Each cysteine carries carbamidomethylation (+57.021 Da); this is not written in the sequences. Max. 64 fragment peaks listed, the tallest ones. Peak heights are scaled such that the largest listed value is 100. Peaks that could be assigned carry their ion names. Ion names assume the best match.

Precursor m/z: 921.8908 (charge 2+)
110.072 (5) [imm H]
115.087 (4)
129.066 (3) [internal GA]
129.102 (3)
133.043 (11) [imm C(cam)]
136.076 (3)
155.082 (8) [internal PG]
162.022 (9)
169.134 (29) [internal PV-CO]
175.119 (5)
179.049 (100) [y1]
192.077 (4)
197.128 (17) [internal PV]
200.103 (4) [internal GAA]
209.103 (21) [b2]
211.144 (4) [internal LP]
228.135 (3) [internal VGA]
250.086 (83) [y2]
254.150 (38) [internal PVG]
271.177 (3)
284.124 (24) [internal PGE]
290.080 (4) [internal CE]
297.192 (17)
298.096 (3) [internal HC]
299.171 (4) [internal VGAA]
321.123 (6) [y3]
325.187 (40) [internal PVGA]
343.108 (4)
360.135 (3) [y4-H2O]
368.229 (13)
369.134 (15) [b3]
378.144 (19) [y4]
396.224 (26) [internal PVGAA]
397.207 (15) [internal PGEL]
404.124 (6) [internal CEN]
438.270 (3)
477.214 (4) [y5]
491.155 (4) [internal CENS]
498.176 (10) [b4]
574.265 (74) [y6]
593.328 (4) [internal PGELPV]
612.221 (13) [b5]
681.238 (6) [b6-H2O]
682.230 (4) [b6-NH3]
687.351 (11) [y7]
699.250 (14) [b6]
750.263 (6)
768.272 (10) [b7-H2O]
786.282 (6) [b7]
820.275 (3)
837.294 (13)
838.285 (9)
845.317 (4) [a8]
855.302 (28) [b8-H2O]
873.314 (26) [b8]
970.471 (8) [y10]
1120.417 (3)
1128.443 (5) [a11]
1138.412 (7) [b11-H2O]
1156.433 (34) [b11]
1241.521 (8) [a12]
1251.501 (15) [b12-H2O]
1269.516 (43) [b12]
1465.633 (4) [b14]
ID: AHCENSSSPGELPVGAAC
Chance of being right: 99%
PTMs: only the fixed ones | Chemical formula: C73H115N23O29S2 | Explained intensity: 89% | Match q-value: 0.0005 | Specificity: one end was not made by the enzyme

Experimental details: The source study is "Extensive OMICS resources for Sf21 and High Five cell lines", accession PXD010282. Organisms in this study: Spodoptera frugiperda and Trichoplusia ni. Conditions of this sample: strain: Sf21; material: cells; extract: tryptic peptides, high pH reversed-phase prefractionated; method: MaxQuant Andromeda peak list, HCD FTMS. Peptides were produced with trypsin as the protease. Where isotope peaks gave a fragment's charge, it was converted to its singly charged m/z.